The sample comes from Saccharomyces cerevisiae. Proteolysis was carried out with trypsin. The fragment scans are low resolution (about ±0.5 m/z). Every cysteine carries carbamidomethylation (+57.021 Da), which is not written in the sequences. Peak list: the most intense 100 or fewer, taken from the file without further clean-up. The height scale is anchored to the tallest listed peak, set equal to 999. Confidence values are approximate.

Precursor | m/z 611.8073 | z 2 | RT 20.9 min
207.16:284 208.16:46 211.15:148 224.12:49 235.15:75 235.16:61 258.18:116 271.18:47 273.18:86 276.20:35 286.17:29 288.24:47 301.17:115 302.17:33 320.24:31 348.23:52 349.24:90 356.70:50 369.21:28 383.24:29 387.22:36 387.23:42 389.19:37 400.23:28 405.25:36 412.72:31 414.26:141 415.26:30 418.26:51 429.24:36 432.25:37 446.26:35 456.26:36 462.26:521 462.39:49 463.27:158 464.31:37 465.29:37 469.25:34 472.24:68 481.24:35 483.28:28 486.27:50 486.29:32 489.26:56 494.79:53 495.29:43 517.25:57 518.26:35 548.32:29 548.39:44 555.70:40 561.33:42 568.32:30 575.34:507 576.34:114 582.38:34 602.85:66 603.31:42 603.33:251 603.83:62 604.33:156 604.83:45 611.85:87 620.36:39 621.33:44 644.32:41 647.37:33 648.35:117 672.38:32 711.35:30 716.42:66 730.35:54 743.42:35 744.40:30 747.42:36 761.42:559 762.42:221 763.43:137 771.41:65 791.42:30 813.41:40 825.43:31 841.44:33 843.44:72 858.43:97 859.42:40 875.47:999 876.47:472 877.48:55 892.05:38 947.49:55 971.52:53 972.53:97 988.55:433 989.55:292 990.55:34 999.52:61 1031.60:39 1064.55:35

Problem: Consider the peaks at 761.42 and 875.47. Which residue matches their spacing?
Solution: They sit 114.05 apart, and that matches asparagine (N) (residue mass 114.04).

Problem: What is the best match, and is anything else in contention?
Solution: SFINWLGEEK - 0.99

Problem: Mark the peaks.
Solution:
276.20 → y2
405.25 → y3
575.34 → y5
761.42 → y6
875.47 → y7
988.55 → y8
235.15 → b2
348.23 → b3
648.35 → b5
947.49 → b8
258.18 → y2-H2O
387.23 → y3-H2O
858.43 → y7-NH3
971.52 → y8-NH3
207.16 → a2
320.24 → a3
462.26 → y4 or b4
576.34 → y5 13C
762.42 → y6 13C
859.42 → y7-NH3 13C
876.47 → y7 13C
989.55 → y8 13C

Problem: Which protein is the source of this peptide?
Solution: Phosphomannomutase (SEC53, P07283), residues 93 to 102.